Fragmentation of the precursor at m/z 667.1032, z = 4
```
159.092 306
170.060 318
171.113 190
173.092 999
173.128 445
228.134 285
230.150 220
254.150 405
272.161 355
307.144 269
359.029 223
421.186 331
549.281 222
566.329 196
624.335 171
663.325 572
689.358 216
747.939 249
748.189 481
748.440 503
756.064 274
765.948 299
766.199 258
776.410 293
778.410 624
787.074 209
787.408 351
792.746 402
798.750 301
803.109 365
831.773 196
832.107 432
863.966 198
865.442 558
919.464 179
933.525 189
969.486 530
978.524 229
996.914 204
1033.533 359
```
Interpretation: ATVQTVKTNFSRFVFYLNKNC(cam)K
Probability: 0.99
Theoretical neutral mass: 2664.3846 Da
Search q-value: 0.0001
Protein: GH12023p (Dmel\CG10286, Q9VI15)
Location: 603-624
Order not fixed by the main ion series: A1-T2, T5-V6, T8-F15, C21-K22
Peak identities:
```
159.092 306 <?>
170.060 318 <?>
171.113 190 <?>
173.092 999 <b2>
173.128 445 <?>
228.134 285 <VQ internal>
230.150 220 <KT internal>
254.150 405 <b3-H2O>
272.161 355 <b3>
307.144 269 <y2>
359.029 223 <?>
421.186 331 <y3>
549.281 222 <y4>
566.329 196 <?>
624.335 171 <?>
663.325 572 <y5>
689.358 216 <y16³⁺>
747.939 249 <?>
748.189 481 <?>
748.440 503 <?>
756.064 274 <y18³⁺>
765.948 299 <?>
766.199 258 <?>
776.410 293 <y6>
778.410 624 <?>
787.074 209 <?>
787.408 351 <?>
792.746 402 <?>
798.750 301 <y19³⁺>
803.109 365 <?>
831.773 196 <y20³⁺>
832.107 432 <y20³⁺ 13C>
863.966 198 <b15²⁺>
865.442 558 <?>
919.464 179 <?>
933.525 189 <?>
969.486 530 <y15²⁺>
978.524 229 <?>
996.914 204 <?>
1033.533 359 <y16²⁺>
```

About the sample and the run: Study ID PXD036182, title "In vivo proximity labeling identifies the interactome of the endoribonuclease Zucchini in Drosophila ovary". This one is from Drosophila melanogaster. Sample details: material: ovary; genotype: transgenic Zucchini-TurboID; treatment: bait: Zucchini-TurboID; extract: streptavidin-enriched biotinylated peptides. Cleavage enzyme: trypsin. Fragmentation by HCD; spectra measured on Orbitrap Eclipse.